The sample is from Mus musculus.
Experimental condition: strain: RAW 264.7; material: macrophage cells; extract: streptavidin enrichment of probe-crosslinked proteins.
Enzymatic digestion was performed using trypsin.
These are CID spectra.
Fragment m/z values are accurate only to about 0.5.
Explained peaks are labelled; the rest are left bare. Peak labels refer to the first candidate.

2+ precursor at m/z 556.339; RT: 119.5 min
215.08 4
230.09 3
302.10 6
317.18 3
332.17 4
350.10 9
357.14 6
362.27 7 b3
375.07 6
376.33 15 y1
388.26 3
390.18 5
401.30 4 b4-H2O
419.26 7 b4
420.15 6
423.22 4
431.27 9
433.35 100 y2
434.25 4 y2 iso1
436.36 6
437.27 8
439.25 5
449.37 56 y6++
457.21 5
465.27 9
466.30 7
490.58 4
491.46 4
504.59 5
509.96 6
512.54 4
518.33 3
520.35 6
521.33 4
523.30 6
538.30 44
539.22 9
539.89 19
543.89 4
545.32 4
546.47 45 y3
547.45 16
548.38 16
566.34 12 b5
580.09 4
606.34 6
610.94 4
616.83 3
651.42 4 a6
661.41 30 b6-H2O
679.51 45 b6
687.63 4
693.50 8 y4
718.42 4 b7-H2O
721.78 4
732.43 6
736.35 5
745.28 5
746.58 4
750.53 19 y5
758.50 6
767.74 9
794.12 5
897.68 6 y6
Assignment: TLFGFLGK(tmt) (very high)
Calculated mass: 1110.6640 Da
Observed mass: 1110.663 Da